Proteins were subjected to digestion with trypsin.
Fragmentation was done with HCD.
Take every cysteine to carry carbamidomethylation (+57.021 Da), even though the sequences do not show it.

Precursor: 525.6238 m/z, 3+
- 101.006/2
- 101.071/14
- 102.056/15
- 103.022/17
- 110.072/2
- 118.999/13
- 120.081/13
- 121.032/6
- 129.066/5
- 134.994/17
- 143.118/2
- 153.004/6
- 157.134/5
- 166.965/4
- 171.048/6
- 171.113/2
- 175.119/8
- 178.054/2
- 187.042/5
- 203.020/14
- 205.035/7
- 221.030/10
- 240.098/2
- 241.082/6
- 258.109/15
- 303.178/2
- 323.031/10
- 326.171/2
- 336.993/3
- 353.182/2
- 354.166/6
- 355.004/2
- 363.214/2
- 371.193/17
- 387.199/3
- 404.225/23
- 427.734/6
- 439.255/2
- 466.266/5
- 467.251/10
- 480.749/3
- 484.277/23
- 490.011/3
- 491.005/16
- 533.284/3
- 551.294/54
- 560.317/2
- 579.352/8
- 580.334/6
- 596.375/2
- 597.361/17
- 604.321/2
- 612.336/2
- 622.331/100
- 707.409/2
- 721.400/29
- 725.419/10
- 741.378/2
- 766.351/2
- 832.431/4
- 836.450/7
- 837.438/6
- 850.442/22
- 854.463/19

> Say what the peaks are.
175.119 -> y1; 303.178 -> y2; 404.225 -> y3; 551.294 -> y4; 622.331 -> y5; 721.400 -> y6; 850.442 -> y7; 258.109 -> b2; 371.193 -> b3; 484.277 -> b4; 597.361 -> b5; 725.419 -> b6; 854.463 -> b7; 387.199 -> y3-NH3; 533.284 -> y4-H2O; 604.321 -> y5-H2O; 832.431 -> y7-H2O; 480.749 -> y8-H2O 2+; 240.098 -> b2-H2O; 241.082 -> b2-NH3; 353.182 -> b3-H2O; 354.166 -> b3-NH3; 466.266 -> b4-H2O; 467.251 -> b4-NH3; 579.352 -> b5-H2O; 580.334 -> b5-NH3; 707.409 -> b6-H2O; 836.450 -> b7-H2O; 837.438 -> b7-NH3; 101.071 -> a1; 143.118 -> internal VA-CO; 171.113 -> internal VA; 102.056 -> Imm-E; 120.081 -> Imm-F

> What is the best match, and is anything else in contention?
QEILLQEVAFTQR
Conf.: high

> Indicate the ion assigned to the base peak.
The ion y5 accounts for m/z 622.331: the last 5 residues (AFTQR), charge 1+.

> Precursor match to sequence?
The mass error is +2.0 ppm, as the calculated m/z is 525.6227.

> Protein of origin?
Zinc finger protein 180 (ZNF180, Q9UJW8), residues 169 to 181.